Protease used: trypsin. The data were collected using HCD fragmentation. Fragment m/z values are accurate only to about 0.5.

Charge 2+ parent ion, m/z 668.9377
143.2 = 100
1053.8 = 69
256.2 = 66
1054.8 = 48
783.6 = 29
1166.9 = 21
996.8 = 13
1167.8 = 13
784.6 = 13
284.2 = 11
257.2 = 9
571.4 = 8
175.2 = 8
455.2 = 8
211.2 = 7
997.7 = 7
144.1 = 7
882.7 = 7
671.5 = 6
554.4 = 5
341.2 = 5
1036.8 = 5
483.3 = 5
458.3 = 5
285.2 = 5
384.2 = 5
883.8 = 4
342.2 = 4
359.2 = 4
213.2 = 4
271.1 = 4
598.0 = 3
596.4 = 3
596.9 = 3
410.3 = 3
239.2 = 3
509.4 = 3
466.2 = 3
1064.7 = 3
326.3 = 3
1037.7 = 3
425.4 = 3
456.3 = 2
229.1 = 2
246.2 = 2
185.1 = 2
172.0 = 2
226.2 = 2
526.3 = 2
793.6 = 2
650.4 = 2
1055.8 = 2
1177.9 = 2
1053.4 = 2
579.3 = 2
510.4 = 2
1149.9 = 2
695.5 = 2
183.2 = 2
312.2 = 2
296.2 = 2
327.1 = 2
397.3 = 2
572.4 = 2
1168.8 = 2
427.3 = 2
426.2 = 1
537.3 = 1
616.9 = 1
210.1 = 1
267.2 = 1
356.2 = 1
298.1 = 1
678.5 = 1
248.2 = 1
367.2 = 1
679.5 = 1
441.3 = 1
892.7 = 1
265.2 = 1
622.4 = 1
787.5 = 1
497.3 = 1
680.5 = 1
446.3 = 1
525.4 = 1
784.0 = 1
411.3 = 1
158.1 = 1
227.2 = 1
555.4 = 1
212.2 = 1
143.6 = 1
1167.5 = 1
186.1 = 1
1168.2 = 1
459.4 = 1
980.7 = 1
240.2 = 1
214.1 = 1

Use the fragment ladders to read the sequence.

For the precursor at m/z 668.9377 in charge state 2+, the neutral mass is 1335.861 Da.

y ions in order from the C-terminus, measured from water plus a proton (19.018):
y1 175.2: +156.2 = R
y2 246.2: +71.0 = A
y3 359.2: +113.0 = L/I
y4 458.3: +99.1 = V
y5 571.4: +113.1 = L/I
y7 783.6: +212.2 = a mass that would fit D + P, or L/I + V
y8 882.7: +99.1 = V
y9 996.8: +114.1 = N
y10 1053.8: +57.0 = G
y11 1166.9: +113.1 = L/I
From the last y ion to the whole peptide (MH+): 170.0 = L/I with the terminal +57.02

b ions: N-terminus first, starting mass one proton (1.007):
b2 284.2: +283.2 = a mass that would fit P + W
b4 455.2: +171.0 = a mass that would fit G + N

That gives (+57.02)-LLGNV[212.2 Da]LVLAR; these steps do not settle the rest. L stands for leucine or isoleucine, which have the same mass.

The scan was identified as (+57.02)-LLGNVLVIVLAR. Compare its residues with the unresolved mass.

LV accounts for the 212.2 gap (calc. 212.152).
Peptide mass: 1335.860 Da (calculated).

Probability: 0.85
Peak annotations: 143.2 = a1; 175.2 = y1; 229.1 = y2-NH3; 246.2 = y2; 256.2 = a2; 284.2 = b2; 359.2 = y3; 455.2 = b4; 456.3 = b4 isotope; 458.3 = y4; 459.4 = y4 isotope; 526.3 = a5; 571.4 = y5; 572.4 = y5 isotope; 650.4 = b6-NH3; 783.6 = y7; 882.7 = y8; 883.8 = y8 isotope; 996.8 = y9; 997.7 = y9 isotope; 1053.8 = y10; 1054.8 = y10 isotope; 1166.9 = y11